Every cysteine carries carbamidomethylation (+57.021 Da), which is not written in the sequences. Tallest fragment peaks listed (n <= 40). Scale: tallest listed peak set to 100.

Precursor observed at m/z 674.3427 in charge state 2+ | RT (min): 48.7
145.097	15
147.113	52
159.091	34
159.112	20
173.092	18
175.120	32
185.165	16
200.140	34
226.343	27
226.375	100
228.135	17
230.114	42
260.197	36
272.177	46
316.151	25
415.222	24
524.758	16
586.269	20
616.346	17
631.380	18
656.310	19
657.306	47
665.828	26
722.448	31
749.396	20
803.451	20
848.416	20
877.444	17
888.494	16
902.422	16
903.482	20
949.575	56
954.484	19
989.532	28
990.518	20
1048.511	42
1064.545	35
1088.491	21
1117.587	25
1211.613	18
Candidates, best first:
1. WICHCFLALK [probable, 90%]
Elemental formula: C63H94N16O13S2
Precursor error: +6.0 ppm
Explained intensity: 24%
Bonds covered: 3 of 9
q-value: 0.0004
Protein: Numb-like protein (NUMBL, Q9Y6R0)
Observed mass: 1346.671 Da
Order not fixed by the main ion series: W1-I2, C3-A8
Peak labels: {"y1": 147.113, "imm. W": 159.091, "y2": 260.197, "a2": 272.177, "y8++": 524.758, "precursor-NH3++": 665.828, "y8": 1048.511, "b8": 1088.491}

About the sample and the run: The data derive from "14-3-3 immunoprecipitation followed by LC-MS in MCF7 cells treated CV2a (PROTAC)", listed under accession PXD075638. The sample originates from Homo sapiens. Sample conditions: strain: MCF7; material: cells; extract: pan-14-3-3 immunoprecipitation. The proteins had been digested by trypsin. Data were collected with HCD fragmentation on Orbitrap Exploris 480.